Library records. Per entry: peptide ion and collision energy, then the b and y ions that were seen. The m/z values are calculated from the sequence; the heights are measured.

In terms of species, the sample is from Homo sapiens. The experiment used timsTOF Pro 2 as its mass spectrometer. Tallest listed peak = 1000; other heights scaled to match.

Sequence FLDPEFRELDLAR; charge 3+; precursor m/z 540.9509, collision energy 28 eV
359.240 = 678 = y3
376.187 = 235 = b3
510.285 = 191 = y8^2
574.807 = 252 = y9^2
587.351 = 339 = y5
623.333 = 1000 = y10^2
680.846 = 452 = y11^2
716.394 = 287 = y6
737.388 = 348 = y12^2
1360.686 = 200 = y11

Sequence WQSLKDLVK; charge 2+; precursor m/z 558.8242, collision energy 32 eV
359.265 = 439 = y3
402.177 = 632 = b3
474.292 = 1000 = y4
602.387 = 719 = y5
643.356 = 456 = b5
715.471 = 1000 = y6
758.383 = 894 = b6
802.503 = 544 = y7
871.467 = 982 = b7
930.562 = 193 = y8

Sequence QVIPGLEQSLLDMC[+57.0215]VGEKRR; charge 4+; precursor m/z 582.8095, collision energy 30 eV
228.134 = 443 = b2
341.218 = 492 = b3
452.743 = 213 = y7^2
459.315 = 287 = y3
495.293 = 746 = b5
518.263 = 713 = y8^2
575.776 = 82 = y9^2
608.377 = 82 = b6
632.318 = 623 = y10^2
645.379 = 295 = y5
688.860 = 410 = y11^2
732.377 = 549 = y12^2
737.419 = 303 = b7
796.406 = 1000 = y13^2
860.927 = 254 = y14^2

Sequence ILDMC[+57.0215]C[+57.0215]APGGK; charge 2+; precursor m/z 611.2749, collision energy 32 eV
227.175 = 254 = b2
342.202 = 500 = b3
358.208 = 1000 = y4
429.246 = 320 = y5
473.243 = 328 = b4
589.276 = 377 = y6
633.273 = 418 = b5
749.307 = 328 = y7
880.347 = 164 = y8
995.374 = 705 = y9
1108.458 = 410 = y10

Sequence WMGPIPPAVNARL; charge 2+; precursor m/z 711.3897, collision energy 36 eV
318.127 = 1000 = b2
375.149 = 553 = b3
572.352 = 518 = y5
585.285 = 518 = b5
643.389 = 494 = y6
740.441 = 706 = y7
837.494 = 706 = y8
1047.631 = 282 = y10
1104.652 = 635 = y11